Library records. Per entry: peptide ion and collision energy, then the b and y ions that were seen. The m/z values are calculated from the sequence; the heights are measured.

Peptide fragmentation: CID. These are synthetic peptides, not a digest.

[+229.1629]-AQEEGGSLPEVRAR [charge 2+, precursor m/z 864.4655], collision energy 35
	246.156: 10 (y2)
	301.207: 160 (b1)
	402.257: 30 (y3)
	429.266: 230 (b2)
	501.326: 619 (y4)
	521.294: 30 (y10++)
	558.308: 579 (b3)
	585.815: 70 (y11++)
	630.368: 20 (y5)
	650.336: 50 (y12++)
	687.351: 969 (b4)
	714.365: 90 (y13++)
	727.421: 350 (y6)
	741.891: 260 (b12++)
	744.373: 110 (b5)
	777.410: 639 (b13++)
	801.394: 130 (b6)
	840.505: 170 (y7)
	888.426: 300 (b7)
	927.537: 60 (y8)
	984.559: 150 (y9)
	1001.510: 589 (b8)
	1041.580: 709 (y10)
	1098.563: 30 (b9)
	1170.623: 340 (y11)
	1227.605: 999 (b10)
	1299.665: 60 (y12)
	1326.674: 90 (b11)
	1427.724: 60 (y13)
	1482.775: 110 (b12)
	1553.812: 250 (b13)

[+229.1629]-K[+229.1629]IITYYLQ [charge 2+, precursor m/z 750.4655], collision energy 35
	260.160: 20 (y2)
	423.224: 10 (y3)
	539.357: 250 (b5++)
	586.287: 10 (y4)
	587.428: 20 (b1)
	620.889: 999 (b6++)
	677.431: 829 (b7++)
	687.335: 60 (y5)
	700.512: 50 (b2)
	813.596: 60 (b3)
	913.503: 20 (y7)
	914.644: 40 (b4)
	1077.707: 80 (b5)
	1240.771: 80 (b6)
	1353.855: 70 (b7)

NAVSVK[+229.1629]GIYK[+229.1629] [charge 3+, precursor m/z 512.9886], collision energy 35
	186.087: 20 (b2)
	285.156: 70 (b3)
	372.188: 20 (b4)
	376.276: 190 (y1)
	414.761: 100 (b6++)
	443.271: 80 (b7++)
	471.256: 40 (b5)
	499.813: 939 (b8++)
	533.855: 90 (y5++)
	539.339: 999 (y2)
	581.345: 110 (b9++)
	583.389: 40 (y6++)
	626.905: 320 (y7++)
	652.423: 30 (y3)
	676.439: 30 (y8++)
	709.445: 130 (y4)
	885.536: 10 (b7)

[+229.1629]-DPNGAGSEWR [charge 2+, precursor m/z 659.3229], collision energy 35
	345.197: 699 (b1)
	361.198: 589 (y2)
	490.241: 10 (y3)
	556.293: 50 (b3)
	577.273: 20 (y4)
	613.314: 70 (b4)
	634.294: 50 (y5)
	684.351: 90 (b5)
	705.331: 20 (y6)
	741.373: 40 (b6)
	762.353: 50 (y7)
	828.405: 80 (b7)
	876.396: 10 (y8)
	957.448: 619 (b8)
	973.449: 999 (y9)
	1143.527: 90 (b9)

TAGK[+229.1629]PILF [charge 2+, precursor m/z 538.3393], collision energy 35
	279.170: 113 (y2)
	399.258: 132 (b6++)
	423.786: 19 (y5++)
	452.297: 189 (y6++)
	455.800: 999 (b7++)
	487.815: 19 (y7++)
	489.307: 358 (y4)
	587.371: 471 (b4)
	797.508: 151 (b6)
	903.586: 57 (y6)

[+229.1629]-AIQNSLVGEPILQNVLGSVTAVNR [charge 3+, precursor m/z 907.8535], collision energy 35
	289.162: 258 (y2)
	301.207: 34 (b1)
	388.230: 310 (y3)
	414.291: 52 (b2)
	458.764: 52 (y9++)
	459.267: 224 (y4)
	508.298: 34 (y10++)
	542.350: 69 (b3)
	560.315: 396 (y5)
	565.320: 17 (y11++)
	629.349: 69 (y12++)
	656.393: 138 (b4)
	659.383: 207 (y6)
	685.891: 69 (y13++)
	742.433: 69 (y14++)
	743.425: 86 (b5)
	746.416: 276 (y7)
	790.960: 189 (y15++)
	803.437: 603 (y8)
	855.481: 155 (y16++)
	856.509: 276 (b6)
	883.992: 103 (y17++)
	916.521: 344 (y9)
	933.526: 52 (y18++)
	955.577: 586 (b7)
	990.068: 138 (y19++)
	1012.599: 86 (b8)
	1015.589: 103 (y10)
	1033.584: 86 (y20++)
	1090.605: 52 (y21++)
	1129.632: 86 (y11)
	1141.641: 999 (b9)
	1154.635: 34 (y22++)
	1211.177: 34 (y23++)
	1238.694: 34 (b10)
	1257.691: 52 (y12)
	1351.778: 189 (b11)
	1370.775: 34 (y13)
	1464.862: 86 (b12)
	1580.912: 17 (y15)
	1592.921: 52 (b13)
	1806.032: 17 (b15)

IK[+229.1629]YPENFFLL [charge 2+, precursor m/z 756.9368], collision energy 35
	471.349: 50 (b2)
	539.323: 20 (y4)
	561.313: 90 (b7++)
	634.413: 420 (b3)
	691.390: 999 (b9++)
	700.395: 110 (y9++)
	731.465: 20 (b4)
	860.508: 20 (b5)
	879.461: 60 (y7)
	974.551: 20 (b6)
	1042.524: 60 (y8)
	1121.619: 40 (b7)
	1268.688: 30 (b8)

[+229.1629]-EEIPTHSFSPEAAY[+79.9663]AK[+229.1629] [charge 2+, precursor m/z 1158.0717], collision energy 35
	359.213: 140 (b1)
	376.276: 110 (y1)
	447.313: 120 (y2)
	488.255: 699 (b2)
	573.276: 190 (y8++)
	601.339: 999 (b3)
	690.343: 120 (y3)
	698.392: 30 (b4)
	742.367: 20 (b11++)
	758.855: 20 (y11++)
	761.380: 150 (y4)
	799.440: 160 (b5)
	809.379: 80 (y12++)
	813.404: 20 (b13++)
	832.417: 410 (y5)
	857.906: 110 (y13++)
	914.448: 50 (y14++)
	934.919: 40 (b14++)
	936.499: 390 (b6)
	961.459: 180 (y6)
	970.437: 110 (b15++)
	978.969: 310 (y15++)
	1023.531: 200 (b7)
	1058.512: 649 (y7)
	1145.544: 150 (y8)
	1170.599: 160 (b8)
	1257.631: 270 (b9)
	1292.613: 140 (y9)
	1354.684: 30 (b10)
	1379.645: 290 (y10)
	1483.727: 180 (b11)
	1516.703: 90 (y11)
	1554.764: 90 (b12)
	1617.751: 370 (y12)
	1625.801: 90 (b13)
	1714.804: 490 (y13)
	1827.888: 40 (y14)
	1868.831: 30 (b14)
	1939.868: 90 (b15)
	1956.931: 10 (y15)

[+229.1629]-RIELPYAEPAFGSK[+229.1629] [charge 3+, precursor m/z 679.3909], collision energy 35
	314.703: 30 (b3++)
	334.202: 10 (y4++)
	371.245: 10 (b4++)
	376.276: 70 (y1)
	418.247: 250 (y6++)
	419.771: 30 (b5++)
	463.308: 110 (y2)
	482.769: 10 (y7++)
	501.303: 90 (b6++)
	520.329: 440 (y3)
	536.821: 190 (b7++)
	601.343: 999 (b8++)
	628.398: 40 (b3)
	648.345: 20 (y10++)
	649.869: 180 (b9++)
	667.398: 350 (y4)
	685.388: 110 (b10++)
	738.435: 120 (y5)
	741.482: 50 (b4)
	758.922: 310 (b11++)
	787.432: 90 (b12++)
	830.948: 40 (b13++)
	835.488: 539 (y6)
	964.530: 30 (y7)
	1001.598: 50 (b6)
	1035.567: 30 (y8)
	1072.635: 80 (b7)
	1201.678: 340 (b8)
	1369.768: 20 (b10)

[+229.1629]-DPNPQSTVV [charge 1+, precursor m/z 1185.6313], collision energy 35
	345.197: 50 (b1)
	442.250: 10 (b2)
	556.293: 330 (b3)
	630.346: 140 (y6)
	653.346: 40 (b4)
	781.404: 260 (b5)
	841.441: 370 (y8)
	868.436: 190 (b6)
	969.484: 370 (b7)
	1068.552: 999 (b8)

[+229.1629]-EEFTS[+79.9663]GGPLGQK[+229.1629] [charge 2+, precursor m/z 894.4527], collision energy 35
	359.213: 130 (b1)
	376.276: 629 (y1)
	414.761: 40 (y6++)
	488.255: 190 (b2)
	504.334: 110 (y2)
	561.356: 230 (y3)
	577.294: 190 (y9++)
	635.324: 180 (b3)
	650.829: 40 (y10++)
	674.440: 160 (y4)
	715.350: 80 (y11++)
	736.371: 170 (b4)
	771.493: 480 (y5)
	828.514: 230 (y6)
	885.536: 999 (y7)
	960.391: 60 (b6)
	1017.413: 100 (b7)
	1114.466: 130 (b8)
	1153.582: 60 (y9)
	1227.550: 110 (b9)
	1284.571: 40 (b10)
	1300.650: 50 (y10)
	1412.630: 140 (b11)
	1429.693: 40 (y11)

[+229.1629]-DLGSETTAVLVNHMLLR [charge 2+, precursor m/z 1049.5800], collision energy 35
	345.197: 263 (b1)
	401.287: 53 (y3)
	458.281: 158 (b2)
	515.303: 158 (b3)
	532.328: 105 (y4)
	602.335: 131 (b4)
	669.386: 158 (y5)
	731.377: 447 (b5)
	748.916: 105 (y13++)
	783.429: 894 (y6)
	820.943: 53 (y15++)
	832.425: 263 (b6)
	849.440: 210 (b14++)
	877.485: 184 (y16++)
	882.498: 579 (y7)
	905.982: 368 (b15++)
	933.473: 263 (b7)
	962.524: 237 (b16++)
	995.582: 999 (y8)
	1004.510: 526 (b8)
	1094.650: 473 (y9)
	1103.578: 710 (b9)
	1165.687: 342 (y10)
	1216.662: 473 (b10)
	1266.735: 394 (y11)
	1315.731: 263 (b11)
	1367.783: 500 (y12)
	1429.774: 158 (b12)
	1496.825: 158 (y13)
	1566.833: 53 (b13)
	1583.857: 263 (y14)
	1640.879: 342 (y15)
	1697.873: 26 (b14)
	1753.963: 289 (y16)
	1810.957: 53 (b15)
	1924.041: 131 (b16)

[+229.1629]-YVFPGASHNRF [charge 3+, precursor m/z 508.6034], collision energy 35
	166.086: 40 (y1)
	287.148: 190 (y4++)
	322.187: 50 (y2)
	330.664: 220 (y5++)
	366.183: 110 (y6++)
	393.234: 70 (b1)
	394.694: 50 (y7++)
	436.230: 340 (y3)
	443.220: 979 (y8++)
	492.302: 440 (b2)
	516.754: 30 (y9++)
	544.790: 60 (b8++)
	566.288: 20 (y10++)
	573.289: 330 (y4)
	601.811: 50 (b9++)
	639.370: 999 (b3)
	660.321: 390 (y5)
	679.862: 60 (b10++)
	731.358: 140 (y6)
	788.380: 230 (y7)
	793.445: 300 (b5)
	864.482: 140 (b6)
	885.433: 150 (y8)
	951.514: 80 (b7)

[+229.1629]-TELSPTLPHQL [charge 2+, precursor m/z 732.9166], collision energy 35
	260.160: 20 (y2)
	397.219: 50 (y3)
	460.260: 50 (b2)
	494.272: 380 (y4)
	573.345: 70 (b3)
	603.340: 190 (b9++)
	607.356: 20 (y5)
	660.377: 130 (b4)
	667.369: 569 (b10++)
	708.404: 10 (y6)
	805.457: 50 (y7)
	858.477: 120 (b6)
	892.489: 20 (y8)
	971.561: 999 (b7)
	1005.573: 20 (y9)
	1068.614: 10 (b8)
	1205.673: 70 (b9)